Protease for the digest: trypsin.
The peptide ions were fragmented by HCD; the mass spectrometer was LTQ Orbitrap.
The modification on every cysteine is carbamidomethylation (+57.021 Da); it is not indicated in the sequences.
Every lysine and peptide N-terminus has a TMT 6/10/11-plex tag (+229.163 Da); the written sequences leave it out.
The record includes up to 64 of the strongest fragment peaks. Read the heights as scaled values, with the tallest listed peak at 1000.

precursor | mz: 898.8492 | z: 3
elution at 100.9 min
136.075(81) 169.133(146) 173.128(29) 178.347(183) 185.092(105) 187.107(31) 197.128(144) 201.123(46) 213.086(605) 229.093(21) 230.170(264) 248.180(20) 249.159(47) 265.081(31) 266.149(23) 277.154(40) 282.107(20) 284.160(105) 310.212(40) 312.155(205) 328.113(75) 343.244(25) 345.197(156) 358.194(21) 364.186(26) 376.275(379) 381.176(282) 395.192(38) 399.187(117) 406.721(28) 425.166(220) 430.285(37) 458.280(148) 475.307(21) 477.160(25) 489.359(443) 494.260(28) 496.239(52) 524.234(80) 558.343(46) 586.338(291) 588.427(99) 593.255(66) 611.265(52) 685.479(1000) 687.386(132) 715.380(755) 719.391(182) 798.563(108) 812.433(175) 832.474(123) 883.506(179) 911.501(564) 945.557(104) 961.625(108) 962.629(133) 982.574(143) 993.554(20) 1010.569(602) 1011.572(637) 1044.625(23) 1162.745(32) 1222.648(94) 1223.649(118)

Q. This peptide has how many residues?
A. A total of 20 residues.

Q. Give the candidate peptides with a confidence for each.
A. DLQEPVVPDPDVSIYLPVLK (confident)

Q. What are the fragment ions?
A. 685.479 y4 | 715.380 b4 | 1011.572 b7 isotope | 213.086 internal PD | 1010.569 b7 | 911.501 b6 | 489.359 y2 | 376.275 y1 | 586.338 b3 | 230.170 tag ion | 425.166 internal PDPD | 312.155 internal VPD | 883.506 a6 | 812.433 b5 | 345.197 b1 | 458.280 b2 | 169.133 internal PV-CO | 197.128 internal PV | 982.574 a7 | 687.386 a4 | 1223.649 b9 isotope | 399.187 internal PDVS | 798.563 y5 | 961.625 y6 | 185.092 internal PD-CO | 588.427 y3 | 1222.648 b9 | 136.075 immonium Y | 524.234 internal PDPDV | 328.113 internal DPD | 611.265 internal PDPDVS | 249.159 internal IY-CO | 558.343 a3 | 201.123 internal SI | 277.154 internal IY | 310.212 internal LPV | 430.285 a2 | 187.107 internal VS | 173.128 internal SI-CO | 364.186 internal SIY | 343.244 y4²⁺

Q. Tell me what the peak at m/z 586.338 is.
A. The peak at m/z 586.338 belongs to b3, i.e. the first 3 residues (DLQ), charge 1+.

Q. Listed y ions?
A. y1, y2, y3, y4, y5 and y6.

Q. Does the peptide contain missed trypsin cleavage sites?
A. Zero missed sites.